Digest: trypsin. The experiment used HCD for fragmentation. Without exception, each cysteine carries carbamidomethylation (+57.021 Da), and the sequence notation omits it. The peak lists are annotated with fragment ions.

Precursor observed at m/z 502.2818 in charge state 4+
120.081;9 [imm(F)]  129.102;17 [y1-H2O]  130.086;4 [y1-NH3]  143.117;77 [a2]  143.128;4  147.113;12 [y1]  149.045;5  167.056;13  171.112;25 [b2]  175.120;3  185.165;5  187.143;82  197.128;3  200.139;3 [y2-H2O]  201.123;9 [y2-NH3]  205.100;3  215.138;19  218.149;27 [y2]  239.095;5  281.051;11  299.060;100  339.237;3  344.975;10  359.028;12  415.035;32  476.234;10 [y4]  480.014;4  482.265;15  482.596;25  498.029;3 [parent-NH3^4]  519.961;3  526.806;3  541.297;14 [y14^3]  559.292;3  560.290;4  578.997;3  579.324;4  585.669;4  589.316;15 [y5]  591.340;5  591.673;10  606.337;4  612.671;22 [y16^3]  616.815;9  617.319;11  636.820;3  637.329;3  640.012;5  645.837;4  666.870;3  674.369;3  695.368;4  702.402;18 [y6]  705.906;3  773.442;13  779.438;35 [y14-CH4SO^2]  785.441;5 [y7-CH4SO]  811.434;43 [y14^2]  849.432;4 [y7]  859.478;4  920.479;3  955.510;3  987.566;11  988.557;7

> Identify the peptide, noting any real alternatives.
1) AVTIFIRGGNKM(ox)IIEEAK - almost certain

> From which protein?
T-complex protein 1 subunit epsilon (CCT5, P48643), residues 382 to 399.